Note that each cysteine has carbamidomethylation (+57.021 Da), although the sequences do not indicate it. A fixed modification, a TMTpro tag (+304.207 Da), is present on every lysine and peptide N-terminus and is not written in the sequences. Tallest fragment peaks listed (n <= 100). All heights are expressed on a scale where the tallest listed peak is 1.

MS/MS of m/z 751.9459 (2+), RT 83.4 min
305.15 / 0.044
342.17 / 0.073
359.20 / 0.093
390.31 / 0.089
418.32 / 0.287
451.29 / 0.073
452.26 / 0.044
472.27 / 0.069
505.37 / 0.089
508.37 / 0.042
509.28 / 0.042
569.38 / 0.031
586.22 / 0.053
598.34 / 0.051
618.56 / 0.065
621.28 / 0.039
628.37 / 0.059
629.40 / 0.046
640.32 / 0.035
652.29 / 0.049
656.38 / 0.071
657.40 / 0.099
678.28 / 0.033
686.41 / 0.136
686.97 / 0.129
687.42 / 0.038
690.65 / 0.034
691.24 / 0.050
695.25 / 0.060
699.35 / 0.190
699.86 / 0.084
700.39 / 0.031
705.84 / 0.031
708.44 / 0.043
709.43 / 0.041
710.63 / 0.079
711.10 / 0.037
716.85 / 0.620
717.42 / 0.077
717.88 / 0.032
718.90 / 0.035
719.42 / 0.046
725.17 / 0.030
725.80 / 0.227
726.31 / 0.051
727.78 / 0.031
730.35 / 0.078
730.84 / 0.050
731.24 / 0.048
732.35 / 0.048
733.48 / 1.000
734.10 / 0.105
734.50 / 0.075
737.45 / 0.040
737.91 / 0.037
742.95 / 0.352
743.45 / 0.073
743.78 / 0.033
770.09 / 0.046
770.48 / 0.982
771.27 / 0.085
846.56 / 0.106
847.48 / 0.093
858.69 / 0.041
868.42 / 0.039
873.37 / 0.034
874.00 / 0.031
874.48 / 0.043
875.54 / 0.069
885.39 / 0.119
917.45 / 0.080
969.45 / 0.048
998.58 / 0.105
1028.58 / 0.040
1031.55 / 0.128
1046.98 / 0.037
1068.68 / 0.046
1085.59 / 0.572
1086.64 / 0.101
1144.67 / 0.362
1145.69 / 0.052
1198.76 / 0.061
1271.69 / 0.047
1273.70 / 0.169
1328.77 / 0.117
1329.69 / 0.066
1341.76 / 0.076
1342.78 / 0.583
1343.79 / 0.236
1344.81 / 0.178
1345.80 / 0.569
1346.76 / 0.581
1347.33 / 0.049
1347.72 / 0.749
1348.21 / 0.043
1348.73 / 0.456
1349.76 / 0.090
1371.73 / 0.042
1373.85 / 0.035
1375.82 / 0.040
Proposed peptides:
* LSLDLANLPSR (prob. 0.99)
PTMs: only the fixed ones
Chemical formula: C60[13C]7H116N16[15N]2O20
Error: -1.1 ppm
Bond coverage: 9 of 10
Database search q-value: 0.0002
Protein match: Monooxygenase, FAD-binding (KY5_2785c, A0A291Q8K5)
Position in protein: 97-107
Species: Streptomyces formicae
Neutral mass: 1501.877 Da
Order not shown by the fragments: P9-S10
Ions assigned:
ion	m/z
y3-NH3	342.17
y3	359.20
a1	390.31
b1	418.32
y4	472.27
b2	505.37
y5-NH3	569.38
b3	618.56
y6-NH3	640.32
y6	657.40
b4	733.48
precursor-H2O 2+	742.95
y7	770.48
b5	846.56
y8-NH3	868.42
y8	885.39
b6	917.45
y9	998.58
b7	1031.55
y10	1085.59
y10 isotope	1086.64
b8	1144.67
b8 isotope	1145.69
b10	1328.77
b10 isotope	1329.69

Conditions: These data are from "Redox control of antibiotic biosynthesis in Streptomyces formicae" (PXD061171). Material from Streptomyces formicae was analysed. Experimental condition: material: whole-cell biomass; medium: SFM agar; time: 5 days growth. Peptides were generated by digestion with trypsin. Acquisition details: instrument Orbitrap Eclipse, fragmentation CID. Fragments were measured at unit resolution, so match them within 0.5 m/z.